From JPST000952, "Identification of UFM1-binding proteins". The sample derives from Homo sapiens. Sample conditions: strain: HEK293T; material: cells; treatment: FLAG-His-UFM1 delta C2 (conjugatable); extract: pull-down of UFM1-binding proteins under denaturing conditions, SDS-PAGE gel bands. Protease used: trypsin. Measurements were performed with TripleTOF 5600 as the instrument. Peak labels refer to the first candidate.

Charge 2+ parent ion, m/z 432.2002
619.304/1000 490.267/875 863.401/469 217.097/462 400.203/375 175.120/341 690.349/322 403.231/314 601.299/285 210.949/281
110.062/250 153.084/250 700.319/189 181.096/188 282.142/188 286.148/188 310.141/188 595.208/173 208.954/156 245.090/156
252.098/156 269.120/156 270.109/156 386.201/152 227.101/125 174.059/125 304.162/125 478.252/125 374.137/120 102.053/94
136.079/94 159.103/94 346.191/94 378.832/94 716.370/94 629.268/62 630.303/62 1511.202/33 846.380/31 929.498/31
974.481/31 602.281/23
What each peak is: 102.05 (imm. E) | 174.06 (b1) | 175.12 (y1) | 217.10 (a2) | 245.09 (b2) | 286.15 (y2-H2O) | 304.16 (y2) | 374.14 (b3) | 386.20 (y3-NH3) | 403.23 (y3) | 490.27 (y4) | 601.30 (y5-H2O) | 602.28 (y5-NH3) | 619.30 (y5) | 690.35 (y6) | 863.40 (prec)
Possible sequences:
1. [Acetyl]-MAESVER, 0.99
Molecular formula: C34H58N10O14S
Calculated mass: 862.3855 Da
Precursor mass error: +0.4 ppm
Share of listed intensity explained: 58%
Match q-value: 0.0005
Source protein: Ubiquitin-like modifier-activating enzyme 5 (UBA5, Q9GZZ9)
Organism: Homo sapiens
Measured neutral mass: 862.386 Da
Order taken from the database: none